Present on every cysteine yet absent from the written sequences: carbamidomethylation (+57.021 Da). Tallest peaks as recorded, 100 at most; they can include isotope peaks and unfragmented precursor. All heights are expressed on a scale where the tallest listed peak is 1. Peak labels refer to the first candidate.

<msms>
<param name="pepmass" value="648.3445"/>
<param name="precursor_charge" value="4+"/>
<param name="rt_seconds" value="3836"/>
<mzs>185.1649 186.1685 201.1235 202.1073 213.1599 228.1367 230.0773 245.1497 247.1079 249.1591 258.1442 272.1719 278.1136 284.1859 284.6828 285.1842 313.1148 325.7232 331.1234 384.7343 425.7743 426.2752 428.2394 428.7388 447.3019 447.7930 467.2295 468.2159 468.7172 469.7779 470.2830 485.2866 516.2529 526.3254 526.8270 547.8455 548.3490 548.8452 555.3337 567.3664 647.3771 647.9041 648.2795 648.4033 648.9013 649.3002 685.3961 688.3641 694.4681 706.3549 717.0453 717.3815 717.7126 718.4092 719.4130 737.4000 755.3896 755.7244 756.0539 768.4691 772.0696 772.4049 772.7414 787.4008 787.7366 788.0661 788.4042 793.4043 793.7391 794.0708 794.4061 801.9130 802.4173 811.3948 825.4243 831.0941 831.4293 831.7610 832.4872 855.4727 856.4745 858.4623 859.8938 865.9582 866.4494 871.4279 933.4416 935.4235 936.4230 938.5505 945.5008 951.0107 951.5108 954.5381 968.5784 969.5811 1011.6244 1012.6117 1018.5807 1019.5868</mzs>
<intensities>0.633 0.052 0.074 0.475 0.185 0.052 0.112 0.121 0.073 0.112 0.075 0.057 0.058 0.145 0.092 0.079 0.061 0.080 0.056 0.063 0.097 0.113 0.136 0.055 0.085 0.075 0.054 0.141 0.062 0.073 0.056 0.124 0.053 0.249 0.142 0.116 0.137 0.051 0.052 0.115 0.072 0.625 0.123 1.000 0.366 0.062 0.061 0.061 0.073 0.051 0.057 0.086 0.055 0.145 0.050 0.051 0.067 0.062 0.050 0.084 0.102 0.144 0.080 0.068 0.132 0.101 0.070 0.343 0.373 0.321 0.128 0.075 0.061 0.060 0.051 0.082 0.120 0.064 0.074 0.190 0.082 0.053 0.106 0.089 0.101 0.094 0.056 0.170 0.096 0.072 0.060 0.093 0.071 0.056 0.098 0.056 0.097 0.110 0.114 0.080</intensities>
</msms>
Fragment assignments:
718.4092: y7
855.4727: y8
428.2394: y8++
954.5381: y9
737.4000: y14++
801.9130: y15++
865.9582: y16++
951.0107: y18++
717.0453: y20+++
755.3896: y21+++
793.4043: y22+++
831.0941: y23+++
213.1599: b2
258.1442: y2-NH3
185.1649: a2
313.1148: NDT-H2O internal
331.1234: NDT internal
186.1685: a2 isotope
428.7388: y8++ isotope
717.3815: y20+++ isotope
717.7126: y20+++ 2nd isotope
719.4130: y7 isotope
755.7244: y21+++ isotope
756.0539: y21+++ 2nd isotope
793.7391: y22+++ isotope
794.0708: y22+++ 2nd isotope
794.4061: y22+++ 3rd isotope
802.4173: y15++ isotope
831.4293: y23+++ isotope
831.7610: y23+++ 2nd isotope
856.4745: y8 isotope
951.5108: y18++ isotope
Possible sequences:
1. VINDTFGLKEGLM[+15.9949]TTVHAVTATQK [0.99]
Modified residues: oxidation on M13; Elemental formula: C113H188N30O37S; Calculated monoisotopic mass: 2589.3472 Da; Mass error: +0.6 ppm; Explained intensity: 33%; Bond coverage: 11 of 23; Precursor neutral mass: 2589.349 Da; Order not shown by the fragments: T5-F6, G7-L8, G11-T15, A18-K24

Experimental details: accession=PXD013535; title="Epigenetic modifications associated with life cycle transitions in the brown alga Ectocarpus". Taxon: Ectocarpus siliculosus. Experimental condition: strain: Ec32; material: histones from isolated nuclei; extract: acid-extracted histones, SDS-PAGE gel band, protease digest. The protease here was trypsin. How were the spectra acquired? On Q Exactive HF-X, using HCD.